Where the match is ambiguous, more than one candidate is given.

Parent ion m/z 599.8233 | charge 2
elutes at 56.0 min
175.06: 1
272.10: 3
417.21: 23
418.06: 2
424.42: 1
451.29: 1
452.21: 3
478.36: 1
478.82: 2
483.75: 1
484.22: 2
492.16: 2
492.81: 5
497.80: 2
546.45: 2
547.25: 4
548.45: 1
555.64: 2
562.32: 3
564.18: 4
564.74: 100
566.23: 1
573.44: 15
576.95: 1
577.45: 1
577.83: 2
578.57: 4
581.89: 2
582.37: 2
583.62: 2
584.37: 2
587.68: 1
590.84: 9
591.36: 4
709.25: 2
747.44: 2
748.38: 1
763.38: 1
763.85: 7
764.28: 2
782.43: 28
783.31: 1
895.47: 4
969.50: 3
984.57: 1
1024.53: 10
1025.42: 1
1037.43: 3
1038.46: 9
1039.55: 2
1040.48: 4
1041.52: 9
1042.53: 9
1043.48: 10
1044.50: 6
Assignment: (+304.21)-FNTDIER, probability 95%
Modifications: a TMTpro tag on the N-terminus
Precursor mass error: +0.5 ppm
Share of listed intensity explained: 25%
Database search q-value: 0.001
Source protein: HTH marR-type domain-containing protein (KY5_1065, A0A291Q3I7)
Protein positions: 136-142
Species: Streptomyces formicae
Precursor neutral mass: 1197.632 Da
Explained peaks:
175.06: 1 "unknown"
272.10: 3 "unknown"
417.21: 23 "y3"
418.06: 2 "y3 M+1"
424.42: 1 "unknown"
451.29: 1 "unknown"
452.21: 3 "b1"
478.36: 1 "unknown"
478.82: 2 "unknown"
483.75: 1 "unknown"
484.22: 2 "unknown"
492.16: 2 "unknown"
492.81: 5 "unknown"
497.80: 2 "unknown"
546.45: 2 "unknown"
547.25: 4 "unknown"
548.45: 1 "unknown"
555.64: 2 "unknown"
562.32: 3 "unknown"
564.18: 4 "unknown"
564.74: 100 "unknown"
566.23: 1 "unknown"
573.44: 15 "unknown"
576.95: 1 "unknown"
577.45: 1 "unknown"
577.83: 2 "unknown"
578.57: 4 "unknown"
581.89: 2 "unknown"
582.37: 2 "unknown"
583.62: 2 "unknown"
584.37: 2 "unknown"
587.68: 1 "unknown"
590.84: 9 "precursor-H2O++"
591.36: 4 "unknown"
709.25: 2 "unknown"
747.44: 2 "unknown"
748.38: 1 "unknown"
763.38: 1 "unknown"
763.85: 7 "unknown"
764.28: 2 "unknown"
782.43: 28 "b4"
783.31: 1 "b4 M+1"
895.47: 4 "b5"
969.50: 3 "unknown"
984.57: 1 "unknown"
1024.53: 10 "b6"
1025.42: 1 "b6 M+1"
1037.43: 3 "unknown"
1038.46: 9 "unknown"
1039.55: 2 "unknown"
1040.48: 4 "unknown"
1041.52: 9 "unknown"
1042.53: 9 "unknown"
1043.48: 10 "unknown"
1044.50: 6 "unknown"

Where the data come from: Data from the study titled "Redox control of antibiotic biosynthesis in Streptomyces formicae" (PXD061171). Species sampled: Streptomyces formicae. Sample conditions: material: whole-cell biomass; medium: SFM agar; time: 5 days growth. The digesting enzyme was trypsin. These are CID spectra acquired on Orbitrap Eclipse. Fragment masses are of low resolution, good to about 0.5 m/z.